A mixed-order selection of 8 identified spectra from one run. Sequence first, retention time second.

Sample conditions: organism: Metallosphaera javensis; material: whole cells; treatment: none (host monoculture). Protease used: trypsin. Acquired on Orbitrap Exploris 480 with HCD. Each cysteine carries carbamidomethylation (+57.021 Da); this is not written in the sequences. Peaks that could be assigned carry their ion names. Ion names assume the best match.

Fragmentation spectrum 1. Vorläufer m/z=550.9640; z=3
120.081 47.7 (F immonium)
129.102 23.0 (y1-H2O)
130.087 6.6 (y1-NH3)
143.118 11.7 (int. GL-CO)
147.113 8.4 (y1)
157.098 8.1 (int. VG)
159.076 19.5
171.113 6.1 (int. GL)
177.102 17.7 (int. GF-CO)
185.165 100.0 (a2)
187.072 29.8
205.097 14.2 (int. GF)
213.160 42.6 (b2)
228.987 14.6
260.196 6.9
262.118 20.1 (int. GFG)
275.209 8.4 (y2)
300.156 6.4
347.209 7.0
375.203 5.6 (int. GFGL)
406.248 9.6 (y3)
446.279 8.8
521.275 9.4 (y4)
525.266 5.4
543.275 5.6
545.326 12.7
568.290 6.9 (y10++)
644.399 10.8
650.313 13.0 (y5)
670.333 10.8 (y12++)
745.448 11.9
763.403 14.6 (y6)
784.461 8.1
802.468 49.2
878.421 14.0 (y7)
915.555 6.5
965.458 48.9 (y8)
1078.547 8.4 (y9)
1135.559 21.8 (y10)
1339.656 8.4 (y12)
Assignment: LVVGFGLSDIEDMKK 99%
Likely interfering peptide: DALGTVADVIK, charge 2, m/z 551.31; its peaks: b2 187.072, y2 260.196, b3 300.156, y5 545.326, y6 644.399, y7 745.448, y8 802.468, y9 915.555
tR = 59.0 min

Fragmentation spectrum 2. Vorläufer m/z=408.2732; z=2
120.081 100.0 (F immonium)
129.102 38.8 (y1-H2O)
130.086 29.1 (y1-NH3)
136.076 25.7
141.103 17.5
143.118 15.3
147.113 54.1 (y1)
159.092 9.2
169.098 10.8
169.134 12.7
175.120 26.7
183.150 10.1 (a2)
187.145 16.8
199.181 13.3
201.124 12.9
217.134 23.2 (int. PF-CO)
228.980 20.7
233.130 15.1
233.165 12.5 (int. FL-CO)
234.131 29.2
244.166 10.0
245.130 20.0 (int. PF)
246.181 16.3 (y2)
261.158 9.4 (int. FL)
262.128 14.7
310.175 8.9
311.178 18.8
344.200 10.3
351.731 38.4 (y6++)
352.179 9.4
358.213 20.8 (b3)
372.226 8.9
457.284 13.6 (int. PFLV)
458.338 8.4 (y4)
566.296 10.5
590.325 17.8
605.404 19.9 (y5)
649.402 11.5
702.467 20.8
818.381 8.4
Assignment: IPFLVVK 95%
tR = 49.9 min

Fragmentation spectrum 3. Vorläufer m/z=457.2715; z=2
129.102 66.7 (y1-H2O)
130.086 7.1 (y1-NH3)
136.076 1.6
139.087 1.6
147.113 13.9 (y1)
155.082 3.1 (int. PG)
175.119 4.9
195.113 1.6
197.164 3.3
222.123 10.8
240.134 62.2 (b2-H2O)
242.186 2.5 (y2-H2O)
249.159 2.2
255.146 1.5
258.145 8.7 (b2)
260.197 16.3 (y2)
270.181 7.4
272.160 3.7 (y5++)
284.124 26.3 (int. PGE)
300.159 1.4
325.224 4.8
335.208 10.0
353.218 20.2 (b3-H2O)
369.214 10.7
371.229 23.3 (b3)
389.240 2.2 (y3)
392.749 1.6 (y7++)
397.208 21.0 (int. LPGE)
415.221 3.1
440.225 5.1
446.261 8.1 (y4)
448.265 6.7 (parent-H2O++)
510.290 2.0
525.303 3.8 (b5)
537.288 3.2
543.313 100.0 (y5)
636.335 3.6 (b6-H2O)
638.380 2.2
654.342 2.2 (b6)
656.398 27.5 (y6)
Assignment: EKLPGEIK 99%
tR = 21.3 min

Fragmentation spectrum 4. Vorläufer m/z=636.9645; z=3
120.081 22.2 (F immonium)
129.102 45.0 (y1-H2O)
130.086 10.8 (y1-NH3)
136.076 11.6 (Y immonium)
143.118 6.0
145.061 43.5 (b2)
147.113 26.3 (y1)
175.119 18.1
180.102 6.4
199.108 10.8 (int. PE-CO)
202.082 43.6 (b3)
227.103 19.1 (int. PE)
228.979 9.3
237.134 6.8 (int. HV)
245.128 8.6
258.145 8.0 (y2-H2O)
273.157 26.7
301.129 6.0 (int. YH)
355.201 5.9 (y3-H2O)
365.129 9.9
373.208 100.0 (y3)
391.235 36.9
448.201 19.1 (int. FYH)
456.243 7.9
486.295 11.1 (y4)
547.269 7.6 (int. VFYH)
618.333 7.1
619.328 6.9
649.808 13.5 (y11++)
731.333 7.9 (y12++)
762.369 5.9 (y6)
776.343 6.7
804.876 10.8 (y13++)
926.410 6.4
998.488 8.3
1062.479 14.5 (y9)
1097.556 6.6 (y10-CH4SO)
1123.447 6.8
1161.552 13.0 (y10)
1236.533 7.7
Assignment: SGGVFYHVNDAM(+15.99)EIPEK 99%
tR = 37.3 min

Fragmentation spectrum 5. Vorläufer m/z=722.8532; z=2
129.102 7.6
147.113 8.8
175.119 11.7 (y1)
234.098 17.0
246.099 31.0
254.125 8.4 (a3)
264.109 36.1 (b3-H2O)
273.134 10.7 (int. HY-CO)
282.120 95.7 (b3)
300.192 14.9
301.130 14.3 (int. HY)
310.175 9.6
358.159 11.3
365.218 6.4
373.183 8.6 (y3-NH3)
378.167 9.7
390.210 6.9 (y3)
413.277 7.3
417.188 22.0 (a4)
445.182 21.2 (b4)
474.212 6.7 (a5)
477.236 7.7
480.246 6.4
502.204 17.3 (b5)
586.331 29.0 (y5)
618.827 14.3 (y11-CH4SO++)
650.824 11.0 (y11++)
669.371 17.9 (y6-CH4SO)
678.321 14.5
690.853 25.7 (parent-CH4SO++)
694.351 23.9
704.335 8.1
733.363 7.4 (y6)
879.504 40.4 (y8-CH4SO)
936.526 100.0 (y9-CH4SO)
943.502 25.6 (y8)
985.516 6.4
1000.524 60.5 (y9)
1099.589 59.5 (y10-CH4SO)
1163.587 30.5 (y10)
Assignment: GSHYGPIM(+15.99)PVSQR 99%
tR = 28.8 min

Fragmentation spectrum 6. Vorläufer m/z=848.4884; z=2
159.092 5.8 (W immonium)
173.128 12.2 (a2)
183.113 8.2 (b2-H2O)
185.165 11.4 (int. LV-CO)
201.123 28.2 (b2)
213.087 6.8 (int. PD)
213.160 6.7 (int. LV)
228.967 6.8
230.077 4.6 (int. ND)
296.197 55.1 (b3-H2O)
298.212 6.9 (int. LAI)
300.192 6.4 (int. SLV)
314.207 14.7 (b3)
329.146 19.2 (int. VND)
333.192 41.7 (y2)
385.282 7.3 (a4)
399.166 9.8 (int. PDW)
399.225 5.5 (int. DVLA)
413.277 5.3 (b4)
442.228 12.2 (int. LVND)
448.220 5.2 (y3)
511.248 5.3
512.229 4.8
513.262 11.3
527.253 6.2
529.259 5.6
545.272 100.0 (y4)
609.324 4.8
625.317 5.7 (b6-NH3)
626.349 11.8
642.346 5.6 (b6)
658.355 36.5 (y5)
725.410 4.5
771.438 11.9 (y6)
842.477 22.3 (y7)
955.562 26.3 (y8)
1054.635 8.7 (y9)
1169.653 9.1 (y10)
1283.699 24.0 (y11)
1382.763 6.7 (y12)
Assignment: ISLVNDVLAILPDWK 99%
tR = 78.2 min

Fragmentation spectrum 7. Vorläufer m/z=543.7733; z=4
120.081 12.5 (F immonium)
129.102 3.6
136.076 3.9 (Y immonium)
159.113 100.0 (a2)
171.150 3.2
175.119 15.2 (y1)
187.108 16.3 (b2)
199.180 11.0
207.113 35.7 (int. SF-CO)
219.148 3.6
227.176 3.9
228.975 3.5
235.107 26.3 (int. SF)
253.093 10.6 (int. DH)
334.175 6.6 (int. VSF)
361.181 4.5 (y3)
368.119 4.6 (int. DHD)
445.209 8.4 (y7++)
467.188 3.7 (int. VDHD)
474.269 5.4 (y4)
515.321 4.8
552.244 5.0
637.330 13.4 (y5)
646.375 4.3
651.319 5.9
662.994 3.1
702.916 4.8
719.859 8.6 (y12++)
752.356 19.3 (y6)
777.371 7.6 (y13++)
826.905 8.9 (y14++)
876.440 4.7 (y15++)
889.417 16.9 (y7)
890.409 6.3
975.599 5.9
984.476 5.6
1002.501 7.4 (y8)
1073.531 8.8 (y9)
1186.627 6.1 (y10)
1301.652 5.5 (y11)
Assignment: SVSFVVDHDLAIHDYIADR 99%
tR = 54.7 min

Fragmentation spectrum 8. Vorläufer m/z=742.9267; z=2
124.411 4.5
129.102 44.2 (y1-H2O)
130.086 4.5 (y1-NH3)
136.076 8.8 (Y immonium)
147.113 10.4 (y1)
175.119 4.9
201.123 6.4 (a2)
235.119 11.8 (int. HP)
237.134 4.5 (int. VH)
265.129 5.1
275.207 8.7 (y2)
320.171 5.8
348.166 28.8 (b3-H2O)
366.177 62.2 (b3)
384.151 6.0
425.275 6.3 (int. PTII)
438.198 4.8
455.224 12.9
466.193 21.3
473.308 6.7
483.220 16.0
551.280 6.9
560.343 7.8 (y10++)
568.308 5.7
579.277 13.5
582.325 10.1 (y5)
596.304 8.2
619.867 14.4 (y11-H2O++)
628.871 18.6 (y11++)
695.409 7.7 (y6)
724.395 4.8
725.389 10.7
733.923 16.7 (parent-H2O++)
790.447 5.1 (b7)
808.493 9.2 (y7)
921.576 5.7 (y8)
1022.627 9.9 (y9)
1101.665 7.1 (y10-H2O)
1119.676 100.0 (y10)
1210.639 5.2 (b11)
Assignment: EVHPTIIISGYKK 99%
tR = 29.7 min